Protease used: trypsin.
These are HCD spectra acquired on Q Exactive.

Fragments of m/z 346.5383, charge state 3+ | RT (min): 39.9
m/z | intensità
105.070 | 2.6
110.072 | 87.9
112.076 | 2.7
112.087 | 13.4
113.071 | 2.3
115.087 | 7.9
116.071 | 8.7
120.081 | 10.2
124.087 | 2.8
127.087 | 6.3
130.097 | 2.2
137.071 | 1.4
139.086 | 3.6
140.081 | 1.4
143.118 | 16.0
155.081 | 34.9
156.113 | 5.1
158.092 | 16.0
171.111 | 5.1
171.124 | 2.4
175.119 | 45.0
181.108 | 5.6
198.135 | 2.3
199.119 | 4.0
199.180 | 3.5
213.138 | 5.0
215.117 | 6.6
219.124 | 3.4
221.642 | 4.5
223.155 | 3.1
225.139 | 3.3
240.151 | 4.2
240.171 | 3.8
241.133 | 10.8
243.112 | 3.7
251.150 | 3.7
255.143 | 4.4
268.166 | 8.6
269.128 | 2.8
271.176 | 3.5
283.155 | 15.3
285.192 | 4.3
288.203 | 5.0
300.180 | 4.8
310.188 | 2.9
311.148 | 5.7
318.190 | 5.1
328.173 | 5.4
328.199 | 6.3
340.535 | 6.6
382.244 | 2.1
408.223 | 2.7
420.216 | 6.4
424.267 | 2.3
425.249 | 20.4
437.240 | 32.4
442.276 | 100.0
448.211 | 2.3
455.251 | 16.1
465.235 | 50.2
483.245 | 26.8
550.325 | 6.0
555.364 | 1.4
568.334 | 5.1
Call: (+42.01)-RFHLPGIR, 85%
Modifications: acetylation on the N-terminus | Elemental formula: C48H76N16O10 | Error: +0.0 ppm | Bonds covered: 5 of 7 | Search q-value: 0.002 | Neutral mass: 1036.593 Da
Labelled peaks:
ion	m/z
y4	442.276
Imm-H	110.072
b3-H2O	465.235
y1	175.119
int(PG)	155.081
b3	483.245
y4-NH3	425.249
a3	455.251
y1-NH3	158.092
int(GI-CO)	143.118
Imm-R-NH3	112.087
Imm-F	120.081
int(LPG)	268.166
prec-H2O+++	340.535
int(PG-CO)	127.087
y3-NH3	328.199
b2-H2O	328.173
a2	318.190
int(GI)	171.111
y2	288.203
y4++	221.642
b1	199.119
int(HL)	251.150
y2-NH3	271.176
int(HL-CO)	223.155
a1	171.124
y4-H2O	424.267
y5	555.364